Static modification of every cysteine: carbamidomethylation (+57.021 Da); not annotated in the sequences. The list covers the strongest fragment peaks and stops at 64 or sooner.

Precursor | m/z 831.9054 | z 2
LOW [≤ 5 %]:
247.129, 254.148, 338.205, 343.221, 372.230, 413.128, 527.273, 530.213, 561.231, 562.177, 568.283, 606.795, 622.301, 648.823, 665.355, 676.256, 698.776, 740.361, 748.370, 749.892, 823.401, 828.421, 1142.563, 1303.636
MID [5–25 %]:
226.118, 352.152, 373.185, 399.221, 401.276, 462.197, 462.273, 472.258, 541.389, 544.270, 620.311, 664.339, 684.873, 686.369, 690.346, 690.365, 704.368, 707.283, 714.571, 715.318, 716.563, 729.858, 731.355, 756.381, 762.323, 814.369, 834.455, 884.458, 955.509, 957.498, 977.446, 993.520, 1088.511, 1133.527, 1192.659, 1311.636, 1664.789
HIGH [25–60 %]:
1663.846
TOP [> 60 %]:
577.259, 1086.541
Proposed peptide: VADLMRPTAMPQFGE (very high)
Modifications: none; Theoretical neutral mass: 1661.7905 Da; Share of listed intensity explained: 52%; Backbone bonds with an ion: 8 of 14; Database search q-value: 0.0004; Protein match: Beta-lactamase class C family protein (CCNA_00255, A0A0H3C4U3); Organism: Caulobacter vibrioides; Neutral mass: 1661.796 Da; Termini: one end was not made by the enzyme
Fragment assignments: 577.259 is y5, 1086.541 is b10, 729.858 is b13^2, 373.185 is PQF internal, 686.369 is b6, 1311.636 is b12, 352.152 is y3, 977.446 is y9, 955.509 is b9, 884.458 is b8, 399.221 is b4, 462.197 is y4-18, 1133.527 is y10, 226.118 is PQ internal, 762.323 is y7-17, 823.401 is precursor-17^2

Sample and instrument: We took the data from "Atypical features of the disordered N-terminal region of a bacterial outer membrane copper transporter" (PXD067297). The sample is from Caulobacter vibrioides NA1000. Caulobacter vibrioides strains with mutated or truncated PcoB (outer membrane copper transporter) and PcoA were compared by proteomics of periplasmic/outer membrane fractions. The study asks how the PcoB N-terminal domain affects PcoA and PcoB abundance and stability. Sample details: strain: NA1000; medium: PYE. Proteins were proteolysed with trypsin. Instrument: timsTOF Pro.